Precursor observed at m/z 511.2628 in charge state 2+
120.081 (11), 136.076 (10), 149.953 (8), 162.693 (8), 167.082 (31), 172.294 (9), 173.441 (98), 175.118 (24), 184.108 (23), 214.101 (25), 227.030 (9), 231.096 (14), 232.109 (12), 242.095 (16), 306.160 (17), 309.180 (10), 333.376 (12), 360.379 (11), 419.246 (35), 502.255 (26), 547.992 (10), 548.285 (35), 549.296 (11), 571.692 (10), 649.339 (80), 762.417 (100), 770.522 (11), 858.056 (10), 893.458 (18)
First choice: QMLTELMR, probability 99%
Modifications: none
Chemical formula: C42H76N12O13S2
Calculated monoisotopic mass: 1020.5096 Da
Mass error: +1.4 ppm
Intensity explained: 54%
Protein's organism: Mus musculus
Order not shown by the fragments: none
Interpreted peaks: y1 (175.12); y2 (306.16); y3 (419.25); y4 (548.29); y5 (649.34); y6 (762.42); y7 (893.46); b2-H2O (242.10); a2 (232.11); parent-H2O++ (502.26); internal TE (231.10)

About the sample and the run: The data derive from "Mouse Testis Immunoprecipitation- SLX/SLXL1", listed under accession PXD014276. The analysed material came from Mus musculus. Sample details: material: testis lysate; treatment: SLX/SLXL1 antibody immunoprecipitation. Cleavage enzyme: trypsin. The data were collected using HCD fragmentation.